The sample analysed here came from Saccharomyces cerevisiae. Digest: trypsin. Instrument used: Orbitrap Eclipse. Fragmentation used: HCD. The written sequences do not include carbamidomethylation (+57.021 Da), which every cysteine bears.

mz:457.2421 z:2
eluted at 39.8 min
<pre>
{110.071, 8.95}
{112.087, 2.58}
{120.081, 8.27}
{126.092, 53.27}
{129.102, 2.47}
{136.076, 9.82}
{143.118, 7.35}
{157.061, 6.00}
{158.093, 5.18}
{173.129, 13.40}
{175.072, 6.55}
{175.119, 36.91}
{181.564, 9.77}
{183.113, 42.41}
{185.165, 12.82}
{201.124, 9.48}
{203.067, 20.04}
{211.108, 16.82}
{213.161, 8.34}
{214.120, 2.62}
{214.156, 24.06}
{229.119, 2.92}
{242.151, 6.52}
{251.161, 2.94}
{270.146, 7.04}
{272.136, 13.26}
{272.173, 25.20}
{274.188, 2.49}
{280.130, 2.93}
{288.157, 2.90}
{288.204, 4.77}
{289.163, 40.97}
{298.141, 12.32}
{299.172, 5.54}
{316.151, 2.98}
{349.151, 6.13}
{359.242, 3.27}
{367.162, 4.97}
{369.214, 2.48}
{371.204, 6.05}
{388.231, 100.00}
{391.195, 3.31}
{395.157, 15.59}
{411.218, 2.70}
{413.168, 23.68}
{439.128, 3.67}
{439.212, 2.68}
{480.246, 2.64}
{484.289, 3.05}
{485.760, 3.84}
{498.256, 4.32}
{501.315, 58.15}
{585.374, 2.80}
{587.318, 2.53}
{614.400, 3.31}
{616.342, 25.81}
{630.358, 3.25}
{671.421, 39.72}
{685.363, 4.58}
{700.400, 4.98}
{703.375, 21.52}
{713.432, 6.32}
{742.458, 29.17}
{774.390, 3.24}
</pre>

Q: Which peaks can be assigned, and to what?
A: y1 +R at 175.12; y2 +N at 289.16; y3 +V at 388.23; y4 +I at 501.32; y4++ at 251.16; y5 +D at 616.34; y6 +S at 703.38; b2 +(-17.03)-QV at 211.11; b3 +S at 298.14; b4 +D at 413.17; y1-NH3 at 158.09; y2-NH3 at 272.14; y3-NH3 at 371.20; y4-NH3 at 484.29; y6-H2O at 685.36; b3-H2O at 280.13; b4-H2O at 395.16; a2 at 183.11; a3 at 270.15; internal SD-CO at 175.07; internal IV-CO at 185.17; internal DI-CO at 201.12; internal SD at 203.07; internal IV at 213.16; internal VN at 214.12; internal DI at 229.12; internal SDI at 316.15; Imm-R-NH3 at 112.09

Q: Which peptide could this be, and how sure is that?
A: (-17.03)-QVSDIVNR 99%

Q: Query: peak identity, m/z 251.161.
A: m/z 251.161 is assigned as y4++, that is, the last 4 residues (IVNR), charge 2+.

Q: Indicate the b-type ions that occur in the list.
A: b2, b3 and b4.